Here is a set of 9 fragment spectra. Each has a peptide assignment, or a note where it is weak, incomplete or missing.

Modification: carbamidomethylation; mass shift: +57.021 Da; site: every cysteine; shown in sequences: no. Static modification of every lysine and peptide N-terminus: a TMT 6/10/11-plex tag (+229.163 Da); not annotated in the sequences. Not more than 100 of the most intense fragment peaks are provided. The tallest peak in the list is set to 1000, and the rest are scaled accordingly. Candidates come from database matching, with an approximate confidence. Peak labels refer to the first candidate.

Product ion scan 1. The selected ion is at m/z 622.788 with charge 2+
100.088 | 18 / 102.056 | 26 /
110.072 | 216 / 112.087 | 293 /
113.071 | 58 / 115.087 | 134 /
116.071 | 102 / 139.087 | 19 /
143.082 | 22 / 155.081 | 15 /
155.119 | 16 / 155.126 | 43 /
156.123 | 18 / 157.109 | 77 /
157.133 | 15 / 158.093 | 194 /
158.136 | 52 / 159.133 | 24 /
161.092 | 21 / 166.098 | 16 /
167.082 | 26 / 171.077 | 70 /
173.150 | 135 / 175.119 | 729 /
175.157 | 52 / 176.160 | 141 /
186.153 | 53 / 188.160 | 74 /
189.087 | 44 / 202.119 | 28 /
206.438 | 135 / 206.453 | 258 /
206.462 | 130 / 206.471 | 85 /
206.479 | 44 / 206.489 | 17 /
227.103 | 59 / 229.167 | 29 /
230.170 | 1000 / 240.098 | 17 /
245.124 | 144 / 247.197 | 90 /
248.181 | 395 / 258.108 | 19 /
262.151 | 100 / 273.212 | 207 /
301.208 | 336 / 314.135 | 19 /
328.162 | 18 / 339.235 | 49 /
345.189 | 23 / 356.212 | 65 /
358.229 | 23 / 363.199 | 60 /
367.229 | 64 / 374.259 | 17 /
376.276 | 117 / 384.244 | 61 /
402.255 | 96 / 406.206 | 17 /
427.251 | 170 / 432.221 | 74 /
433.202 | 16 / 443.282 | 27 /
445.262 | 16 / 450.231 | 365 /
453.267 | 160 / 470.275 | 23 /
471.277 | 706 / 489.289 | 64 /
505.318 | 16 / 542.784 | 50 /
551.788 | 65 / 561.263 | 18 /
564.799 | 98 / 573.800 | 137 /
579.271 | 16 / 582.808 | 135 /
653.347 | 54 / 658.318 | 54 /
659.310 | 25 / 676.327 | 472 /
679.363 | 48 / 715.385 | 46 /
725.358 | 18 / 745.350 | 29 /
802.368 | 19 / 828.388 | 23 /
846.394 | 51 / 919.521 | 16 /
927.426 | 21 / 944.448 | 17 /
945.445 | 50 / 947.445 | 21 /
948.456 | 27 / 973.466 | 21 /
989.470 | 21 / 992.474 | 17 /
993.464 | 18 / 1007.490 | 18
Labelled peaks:
230.170,cleaved tag
175.119,y1
471.277,b3-H3PO4
676.327,y6
450.231,y4
301.208,b1
112.087,imm R-NH3
273.212,a1
158.093,y1-NH3
245.124,y2-NH3
573.800,parent-H3PO4^2
262.151,y2
402.255,b2
157.109,y1-H2O
432.221,y4-H2O
171.077,internal ST-H2O
384.244,b2-H2O
363.199,y3
227.103,internal PE
658.318,y6-H2O
846.394,y8-H3PO4
189.087,internal ST
745.350,y7-H3PO4
102.056,imm E
345.189,y3-H2O
161.092,internal ST-CO
314.135,internal PES
561.263,y5-H2O
374.259,a2
579.271,y5
433.202,y4-NH3
Sequences that fit:
1) ATS(+79.97)PESTSR	confident, 99%
Protein: Formin-binding protein 4 (FNBP4, Q8N3X1) | Stretches of unproven order: none

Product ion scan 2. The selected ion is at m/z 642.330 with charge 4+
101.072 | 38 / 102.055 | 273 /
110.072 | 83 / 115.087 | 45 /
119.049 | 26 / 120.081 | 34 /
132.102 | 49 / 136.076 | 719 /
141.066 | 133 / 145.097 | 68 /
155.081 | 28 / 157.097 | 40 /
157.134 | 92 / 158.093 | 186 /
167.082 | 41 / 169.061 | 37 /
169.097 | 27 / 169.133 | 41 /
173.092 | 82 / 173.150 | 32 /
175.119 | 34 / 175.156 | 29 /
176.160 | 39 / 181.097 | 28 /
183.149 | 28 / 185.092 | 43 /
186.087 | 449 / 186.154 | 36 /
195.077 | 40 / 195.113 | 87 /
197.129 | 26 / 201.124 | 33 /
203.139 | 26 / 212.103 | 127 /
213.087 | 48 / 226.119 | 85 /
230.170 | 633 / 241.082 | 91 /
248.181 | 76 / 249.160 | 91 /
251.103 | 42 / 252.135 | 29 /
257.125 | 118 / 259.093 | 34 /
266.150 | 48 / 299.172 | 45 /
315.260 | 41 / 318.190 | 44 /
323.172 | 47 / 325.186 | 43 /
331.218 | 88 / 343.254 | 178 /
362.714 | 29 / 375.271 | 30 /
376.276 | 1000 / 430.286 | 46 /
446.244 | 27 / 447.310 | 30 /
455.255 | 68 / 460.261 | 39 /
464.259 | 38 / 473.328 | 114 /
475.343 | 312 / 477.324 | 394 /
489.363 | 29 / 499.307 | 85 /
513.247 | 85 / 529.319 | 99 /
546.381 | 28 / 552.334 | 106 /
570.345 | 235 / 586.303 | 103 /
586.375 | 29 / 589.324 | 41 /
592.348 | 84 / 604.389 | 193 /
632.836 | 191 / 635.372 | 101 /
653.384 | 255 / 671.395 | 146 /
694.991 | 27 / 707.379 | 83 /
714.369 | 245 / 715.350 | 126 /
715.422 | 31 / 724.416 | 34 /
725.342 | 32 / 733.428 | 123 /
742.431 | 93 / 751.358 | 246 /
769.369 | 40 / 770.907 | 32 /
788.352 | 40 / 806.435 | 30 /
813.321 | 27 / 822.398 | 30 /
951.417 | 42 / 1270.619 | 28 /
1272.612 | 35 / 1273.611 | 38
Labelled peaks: nothing assigned
Sequences that fit: unknown

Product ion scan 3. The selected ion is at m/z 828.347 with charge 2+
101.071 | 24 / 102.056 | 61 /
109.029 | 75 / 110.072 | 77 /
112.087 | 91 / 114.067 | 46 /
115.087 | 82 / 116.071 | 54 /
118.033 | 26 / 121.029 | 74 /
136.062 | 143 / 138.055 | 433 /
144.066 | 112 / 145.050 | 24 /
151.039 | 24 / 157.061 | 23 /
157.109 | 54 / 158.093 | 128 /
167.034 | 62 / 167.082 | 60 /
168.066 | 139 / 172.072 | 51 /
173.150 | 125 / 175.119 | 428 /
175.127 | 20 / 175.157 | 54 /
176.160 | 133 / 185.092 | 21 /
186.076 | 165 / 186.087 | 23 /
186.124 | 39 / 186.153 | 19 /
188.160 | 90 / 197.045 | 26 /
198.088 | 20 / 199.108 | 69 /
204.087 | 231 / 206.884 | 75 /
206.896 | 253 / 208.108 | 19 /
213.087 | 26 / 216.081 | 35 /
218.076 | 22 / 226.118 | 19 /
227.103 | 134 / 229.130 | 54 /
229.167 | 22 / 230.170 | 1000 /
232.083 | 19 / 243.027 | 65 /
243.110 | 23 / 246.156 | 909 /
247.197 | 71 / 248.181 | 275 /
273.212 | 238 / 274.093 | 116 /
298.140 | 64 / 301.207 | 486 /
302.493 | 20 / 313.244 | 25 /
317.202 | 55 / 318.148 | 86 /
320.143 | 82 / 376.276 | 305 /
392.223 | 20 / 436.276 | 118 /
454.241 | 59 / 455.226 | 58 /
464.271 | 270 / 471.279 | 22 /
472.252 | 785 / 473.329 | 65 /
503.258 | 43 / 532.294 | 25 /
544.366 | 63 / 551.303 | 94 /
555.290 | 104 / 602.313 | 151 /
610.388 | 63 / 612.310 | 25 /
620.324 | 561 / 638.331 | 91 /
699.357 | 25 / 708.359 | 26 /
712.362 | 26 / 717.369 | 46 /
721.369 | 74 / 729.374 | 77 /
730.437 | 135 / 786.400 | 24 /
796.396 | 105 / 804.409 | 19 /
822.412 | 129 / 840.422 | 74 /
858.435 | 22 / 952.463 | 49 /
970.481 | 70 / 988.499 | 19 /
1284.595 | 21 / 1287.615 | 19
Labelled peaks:
230.170,cleaved tag
246.156,y2
472.252,y4
620.324,b4-H3PO4
301.207,b1
175.119,y1
464.271,b2
273.212,a1
158.093,y1-NH3
436.276,a2
555.290,y5-H3PO4
551.303,b3
112.087,imm R-NH3
840.422,y8-H3PO4
298.140,internal PEA
102.056,imm E
454.241,y4-H2O
455.226,y4-NH3
157.109,y1-H2O
229.130,y2-NH3
804.409,b6-H3PO4
Sequences that fit:
1) AYSS(+79.97)PSTT(+79.97)PEAR	probable, 90%
Protein: Protein Smaug homolog 1 (SAMD4A, Q9UPU9) | Stretches of unproven order: S4-T8, P9-E10

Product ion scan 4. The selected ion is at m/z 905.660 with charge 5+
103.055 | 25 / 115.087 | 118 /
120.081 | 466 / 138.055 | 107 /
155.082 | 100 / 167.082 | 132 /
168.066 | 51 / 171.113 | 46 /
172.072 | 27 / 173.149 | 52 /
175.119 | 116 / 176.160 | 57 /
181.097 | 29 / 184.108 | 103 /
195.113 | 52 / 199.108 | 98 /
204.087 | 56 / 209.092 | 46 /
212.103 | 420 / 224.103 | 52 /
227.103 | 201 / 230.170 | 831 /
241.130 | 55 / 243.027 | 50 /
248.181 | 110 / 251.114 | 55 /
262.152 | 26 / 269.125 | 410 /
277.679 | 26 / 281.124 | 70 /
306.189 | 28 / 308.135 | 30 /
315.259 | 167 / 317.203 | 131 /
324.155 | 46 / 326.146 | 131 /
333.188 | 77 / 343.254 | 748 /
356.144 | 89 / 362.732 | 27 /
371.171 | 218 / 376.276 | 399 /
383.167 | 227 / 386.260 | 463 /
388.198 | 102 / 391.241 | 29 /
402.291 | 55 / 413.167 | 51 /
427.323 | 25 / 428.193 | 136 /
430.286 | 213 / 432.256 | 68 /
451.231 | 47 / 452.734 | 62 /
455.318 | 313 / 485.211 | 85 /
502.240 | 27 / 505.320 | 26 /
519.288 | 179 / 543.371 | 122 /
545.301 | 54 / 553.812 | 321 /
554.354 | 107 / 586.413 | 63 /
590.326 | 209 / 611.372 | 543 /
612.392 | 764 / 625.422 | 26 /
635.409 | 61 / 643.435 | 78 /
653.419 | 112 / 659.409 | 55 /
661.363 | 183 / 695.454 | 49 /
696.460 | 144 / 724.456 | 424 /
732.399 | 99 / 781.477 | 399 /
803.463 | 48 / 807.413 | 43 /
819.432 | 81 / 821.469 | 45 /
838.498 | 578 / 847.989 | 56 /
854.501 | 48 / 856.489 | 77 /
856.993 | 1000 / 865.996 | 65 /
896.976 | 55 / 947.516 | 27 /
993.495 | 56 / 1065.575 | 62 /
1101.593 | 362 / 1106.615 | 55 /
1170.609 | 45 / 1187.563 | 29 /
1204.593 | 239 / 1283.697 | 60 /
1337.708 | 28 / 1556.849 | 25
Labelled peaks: nothing assigned
Sequences that fit: not identified

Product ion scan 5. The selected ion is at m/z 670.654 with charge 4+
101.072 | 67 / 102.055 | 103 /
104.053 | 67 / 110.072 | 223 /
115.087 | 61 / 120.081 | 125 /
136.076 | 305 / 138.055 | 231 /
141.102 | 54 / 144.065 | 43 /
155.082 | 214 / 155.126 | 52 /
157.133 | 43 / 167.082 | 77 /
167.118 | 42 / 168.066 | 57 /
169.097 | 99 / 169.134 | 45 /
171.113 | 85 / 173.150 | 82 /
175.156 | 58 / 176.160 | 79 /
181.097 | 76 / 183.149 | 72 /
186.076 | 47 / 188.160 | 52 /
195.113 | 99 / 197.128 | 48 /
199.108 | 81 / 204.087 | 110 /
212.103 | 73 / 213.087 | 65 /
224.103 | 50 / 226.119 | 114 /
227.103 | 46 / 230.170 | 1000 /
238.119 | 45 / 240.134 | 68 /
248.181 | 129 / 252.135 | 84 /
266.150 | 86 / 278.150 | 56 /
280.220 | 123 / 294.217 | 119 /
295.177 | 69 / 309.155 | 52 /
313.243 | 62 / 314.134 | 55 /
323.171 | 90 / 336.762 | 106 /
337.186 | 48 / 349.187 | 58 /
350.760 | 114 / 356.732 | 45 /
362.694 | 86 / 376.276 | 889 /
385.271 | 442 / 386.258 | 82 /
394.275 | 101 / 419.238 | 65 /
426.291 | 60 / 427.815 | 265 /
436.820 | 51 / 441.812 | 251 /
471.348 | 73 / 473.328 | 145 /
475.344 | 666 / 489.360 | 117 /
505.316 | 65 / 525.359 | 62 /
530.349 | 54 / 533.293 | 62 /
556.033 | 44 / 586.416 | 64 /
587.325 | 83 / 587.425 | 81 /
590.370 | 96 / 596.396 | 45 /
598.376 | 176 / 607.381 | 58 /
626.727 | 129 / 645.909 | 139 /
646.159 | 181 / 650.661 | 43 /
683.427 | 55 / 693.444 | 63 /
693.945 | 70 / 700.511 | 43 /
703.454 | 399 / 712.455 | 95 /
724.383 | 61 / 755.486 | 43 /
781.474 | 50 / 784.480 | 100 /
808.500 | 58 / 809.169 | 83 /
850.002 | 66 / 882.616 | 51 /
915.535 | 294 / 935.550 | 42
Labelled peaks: nothing assigned
Sequences that fit: unidentified

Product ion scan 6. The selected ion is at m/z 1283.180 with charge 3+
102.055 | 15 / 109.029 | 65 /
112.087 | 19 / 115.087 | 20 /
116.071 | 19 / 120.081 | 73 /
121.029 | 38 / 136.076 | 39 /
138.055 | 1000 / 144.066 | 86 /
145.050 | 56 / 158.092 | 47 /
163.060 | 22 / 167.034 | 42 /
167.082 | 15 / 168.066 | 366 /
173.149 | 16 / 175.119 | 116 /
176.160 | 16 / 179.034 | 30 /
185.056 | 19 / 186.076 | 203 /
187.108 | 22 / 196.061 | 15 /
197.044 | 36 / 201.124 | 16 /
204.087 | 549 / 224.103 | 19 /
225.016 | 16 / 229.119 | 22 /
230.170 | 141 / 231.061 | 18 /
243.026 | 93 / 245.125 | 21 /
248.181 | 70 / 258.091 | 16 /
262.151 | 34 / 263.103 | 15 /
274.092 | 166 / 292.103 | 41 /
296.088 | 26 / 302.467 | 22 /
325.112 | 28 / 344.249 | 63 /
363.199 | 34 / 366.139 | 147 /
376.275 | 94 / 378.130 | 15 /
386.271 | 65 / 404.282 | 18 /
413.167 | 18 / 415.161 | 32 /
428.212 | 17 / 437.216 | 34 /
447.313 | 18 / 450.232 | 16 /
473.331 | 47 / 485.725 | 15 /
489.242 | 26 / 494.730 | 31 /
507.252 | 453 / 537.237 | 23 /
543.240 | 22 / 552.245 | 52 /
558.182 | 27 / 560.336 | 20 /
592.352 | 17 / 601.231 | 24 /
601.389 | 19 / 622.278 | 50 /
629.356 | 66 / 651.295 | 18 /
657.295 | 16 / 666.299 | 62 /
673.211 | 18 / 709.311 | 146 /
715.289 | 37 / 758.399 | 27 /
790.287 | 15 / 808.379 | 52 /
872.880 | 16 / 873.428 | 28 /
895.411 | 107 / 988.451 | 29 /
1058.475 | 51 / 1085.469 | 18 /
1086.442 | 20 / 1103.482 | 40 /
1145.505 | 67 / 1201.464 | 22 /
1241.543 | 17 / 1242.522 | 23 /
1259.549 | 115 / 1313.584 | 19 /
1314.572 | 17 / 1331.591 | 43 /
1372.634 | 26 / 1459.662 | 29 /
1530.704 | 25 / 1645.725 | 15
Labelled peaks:
507.252,y5
709.311,y7
230.170,cleaved tag
175.119,y1
1259.549,y12
895.411,y9
120.081,imm F
1145.505,y11
629.356,b4-H3PO4
386.271,b1
666.299,b10-H3PO4^2
808.379,y8
552.245,b8-H3PO4^2
1058.475,y10
622.278,y6
158.092,y1-NH3
1331.591,b10-H3PO4
1103.482,b8-H3PO4
136.076,imm Y
715.289,b10^2
437.216,b6-H3PO4^2
363.199,y3
262.151,y2
494.730,b7-H3PO4^2
988.451,b7-H3PO4
1459.662,y14
873.428,b6-H3PO4
758.399,b5-H3PO4
1372.634,y13
489.242,y5-H2O
1530.704,y15
601.231,b8^2
1242.522,y12-NH3
1201.464,b8
245.125,y2-NH3
560.336,b3
112.087,imm R-NH3
1241.543,y12-H2O
450.232,y4
1645.725,y16
378.130,internal DFD
102.055,imm E
Sequences that fit:
1) RSSS(+79.97)EDDDLDVES(+79.97)DFDDASINSYSVSDGSTSR at M+1	probable, 85%
2) RS(+79.97)SSEDDDLDVES(+79.97)DFDDASINSYSVSDGSTSR at M+1	unlikely, 5%
3) RSS(+79.97)SEDDDLDVES(+79.97)DFDDASINSYSVSDGSTSR at M+1	unlikely, 5%
Too few site-determining ions to place the modification firmly.
Protein: Chromodomain-helicase-DNA-binding protein 4 (CHD4, Q14839) | Stretches of unproven order: S4-D8, L9-D10, V11-D16

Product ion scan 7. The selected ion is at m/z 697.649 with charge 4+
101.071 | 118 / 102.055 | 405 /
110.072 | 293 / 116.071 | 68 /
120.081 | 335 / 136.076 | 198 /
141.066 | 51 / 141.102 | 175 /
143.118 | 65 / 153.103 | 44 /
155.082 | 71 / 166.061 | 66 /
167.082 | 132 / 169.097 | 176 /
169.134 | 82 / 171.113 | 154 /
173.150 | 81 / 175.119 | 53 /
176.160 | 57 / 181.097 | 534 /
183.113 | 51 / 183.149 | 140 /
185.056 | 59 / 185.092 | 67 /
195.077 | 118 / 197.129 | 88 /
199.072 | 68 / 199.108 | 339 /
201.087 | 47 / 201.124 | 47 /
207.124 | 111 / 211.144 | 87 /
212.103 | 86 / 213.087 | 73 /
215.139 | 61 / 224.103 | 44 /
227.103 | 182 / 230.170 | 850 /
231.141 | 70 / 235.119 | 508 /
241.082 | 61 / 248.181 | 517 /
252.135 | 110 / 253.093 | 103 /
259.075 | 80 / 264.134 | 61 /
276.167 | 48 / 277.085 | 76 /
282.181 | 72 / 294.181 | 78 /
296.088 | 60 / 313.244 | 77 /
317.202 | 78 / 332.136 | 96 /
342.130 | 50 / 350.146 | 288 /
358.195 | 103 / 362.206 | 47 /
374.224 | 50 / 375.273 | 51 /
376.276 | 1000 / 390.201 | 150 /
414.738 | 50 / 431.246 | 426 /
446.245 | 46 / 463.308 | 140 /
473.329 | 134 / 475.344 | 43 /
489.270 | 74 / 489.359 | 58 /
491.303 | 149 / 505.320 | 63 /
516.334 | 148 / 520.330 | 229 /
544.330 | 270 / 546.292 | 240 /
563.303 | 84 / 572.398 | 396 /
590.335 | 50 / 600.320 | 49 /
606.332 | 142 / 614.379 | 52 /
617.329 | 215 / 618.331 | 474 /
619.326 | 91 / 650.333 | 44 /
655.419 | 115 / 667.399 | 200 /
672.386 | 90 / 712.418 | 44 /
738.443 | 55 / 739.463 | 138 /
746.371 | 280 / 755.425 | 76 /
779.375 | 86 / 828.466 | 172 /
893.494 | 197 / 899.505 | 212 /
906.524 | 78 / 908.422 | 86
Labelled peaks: nothing assigned
Sequences that fit: not identified

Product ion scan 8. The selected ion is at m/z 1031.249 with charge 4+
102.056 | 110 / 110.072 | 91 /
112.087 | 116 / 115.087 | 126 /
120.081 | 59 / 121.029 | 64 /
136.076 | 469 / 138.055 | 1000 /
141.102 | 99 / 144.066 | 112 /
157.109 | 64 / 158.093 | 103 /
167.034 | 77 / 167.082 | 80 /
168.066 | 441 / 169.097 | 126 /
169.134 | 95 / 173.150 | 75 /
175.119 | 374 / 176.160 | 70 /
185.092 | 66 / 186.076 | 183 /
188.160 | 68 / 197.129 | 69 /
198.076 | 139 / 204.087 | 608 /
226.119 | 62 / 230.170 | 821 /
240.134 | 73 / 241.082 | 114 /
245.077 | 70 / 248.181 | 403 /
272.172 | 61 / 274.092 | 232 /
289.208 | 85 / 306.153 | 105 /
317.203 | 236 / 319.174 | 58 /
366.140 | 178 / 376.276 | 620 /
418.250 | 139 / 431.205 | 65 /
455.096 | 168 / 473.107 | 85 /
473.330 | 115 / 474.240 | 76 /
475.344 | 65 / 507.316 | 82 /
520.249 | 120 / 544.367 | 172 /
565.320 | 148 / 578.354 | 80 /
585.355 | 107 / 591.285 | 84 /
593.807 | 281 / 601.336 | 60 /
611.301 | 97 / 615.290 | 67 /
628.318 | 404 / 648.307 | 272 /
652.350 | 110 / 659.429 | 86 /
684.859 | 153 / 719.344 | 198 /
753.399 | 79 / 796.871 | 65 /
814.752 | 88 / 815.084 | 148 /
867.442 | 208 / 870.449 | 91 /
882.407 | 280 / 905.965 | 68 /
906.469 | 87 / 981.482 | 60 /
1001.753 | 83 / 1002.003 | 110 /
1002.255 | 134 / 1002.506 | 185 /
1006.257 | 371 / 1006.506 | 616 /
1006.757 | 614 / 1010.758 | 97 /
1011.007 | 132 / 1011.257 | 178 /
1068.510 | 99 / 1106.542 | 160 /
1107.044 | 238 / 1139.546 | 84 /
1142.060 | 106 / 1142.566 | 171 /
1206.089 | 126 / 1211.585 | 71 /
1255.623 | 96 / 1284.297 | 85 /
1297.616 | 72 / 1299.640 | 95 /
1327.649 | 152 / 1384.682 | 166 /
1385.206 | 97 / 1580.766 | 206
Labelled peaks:
230.170,cleaved tag
1006.506,parent-H3PO4^4 M+1
1006.757,parent-H3PO4^4 M+2
136.076,imm Y
628.318,b9-H3PO4^2
175.119,y1
1006.257,parent-H3PO4^4
593.807,b8^2
882.407,y10
648.307,y8
1107.044,y24^2 M+1
317.203,b1
867.442,b6
1580.766,y18
719.344,y9
1142.566,y25^2 M+1
1106.542,y24^2
684.859,b10-H3PO4^2
1327.649,y29^2
565.320,b3
418.250,b2
1206.089,y26^2
520.249,y6
112.087,imm R-NH3
652.350,b4
1142.060,y25^2
158.093,y1-NH3
1068.510,y12
1255.623,y27^2
870.449,b14-H3PO4^2
906.469,b15-H3PO4^2 M+1
289.208,a1
591.285,y7
1139.546,y13
753.399,b5
1297.616,y15
905.965,b15-H3PO4^2
796.871,b12-H2O^2
157.109,y1-H2O
981.482,y11
120.081,imm F
319.174,y3
Sequences that fit:
1) STFSTNYRS(+79.97)LGSVQAPSYGARPVSSAASVYAGAGGSGSR at M+2	probable, 95%
Protein: Keratin, type I cytoskeletal 18 (KRT18, P05783) | Stretches of unproven order: Y7-R8, S9-L10, G11-S12, P16-R21, P22-S24, S25-A26, G34-S36, G37-S38

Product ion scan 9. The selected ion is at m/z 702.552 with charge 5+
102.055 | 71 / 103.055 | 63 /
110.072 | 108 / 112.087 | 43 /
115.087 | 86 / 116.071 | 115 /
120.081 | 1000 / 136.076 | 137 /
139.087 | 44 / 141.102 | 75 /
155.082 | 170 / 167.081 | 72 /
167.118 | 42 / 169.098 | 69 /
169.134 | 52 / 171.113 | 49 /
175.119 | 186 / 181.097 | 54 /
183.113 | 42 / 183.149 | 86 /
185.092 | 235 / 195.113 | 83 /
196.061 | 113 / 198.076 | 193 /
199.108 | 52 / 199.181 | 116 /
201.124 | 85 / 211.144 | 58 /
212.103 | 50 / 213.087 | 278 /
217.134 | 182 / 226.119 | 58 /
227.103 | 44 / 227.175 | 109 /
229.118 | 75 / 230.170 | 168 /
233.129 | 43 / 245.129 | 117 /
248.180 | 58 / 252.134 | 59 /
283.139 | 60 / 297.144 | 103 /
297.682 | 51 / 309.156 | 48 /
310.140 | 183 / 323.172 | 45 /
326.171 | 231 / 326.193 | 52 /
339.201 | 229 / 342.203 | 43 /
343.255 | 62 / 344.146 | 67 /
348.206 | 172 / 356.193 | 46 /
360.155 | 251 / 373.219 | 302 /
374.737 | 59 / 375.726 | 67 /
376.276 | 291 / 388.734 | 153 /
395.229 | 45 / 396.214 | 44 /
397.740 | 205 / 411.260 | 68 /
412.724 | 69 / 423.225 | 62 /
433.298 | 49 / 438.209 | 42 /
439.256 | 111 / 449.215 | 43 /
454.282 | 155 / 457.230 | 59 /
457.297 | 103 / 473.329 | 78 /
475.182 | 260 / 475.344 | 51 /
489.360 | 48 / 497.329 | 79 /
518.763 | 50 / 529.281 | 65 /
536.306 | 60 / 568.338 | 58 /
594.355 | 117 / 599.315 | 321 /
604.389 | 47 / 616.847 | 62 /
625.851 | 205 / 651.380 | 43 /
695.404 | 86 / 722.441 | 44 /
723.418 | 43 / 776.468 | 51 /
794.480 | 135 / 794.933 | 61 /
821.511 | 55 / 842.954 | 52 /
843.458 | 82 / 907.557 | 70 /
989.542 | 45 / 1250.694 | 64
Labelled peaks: nothing assigned
Sequences that fit: no confident match

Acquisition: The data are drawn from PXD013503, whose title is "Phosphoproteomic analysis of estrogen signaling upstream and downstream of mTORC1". The sample comes from Homo sapiens. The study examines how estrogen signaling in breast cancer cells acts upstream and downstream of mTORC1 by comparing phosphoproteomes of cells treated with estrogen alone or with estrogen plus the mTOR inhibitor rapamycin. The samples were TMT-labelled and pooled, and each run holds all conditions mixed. Cells digested with trypsin, TMT-labelled, phosphopeptide-enriched and fractionated; LC-MS/MS on a Q Exactive. The instrument was Q Exactive.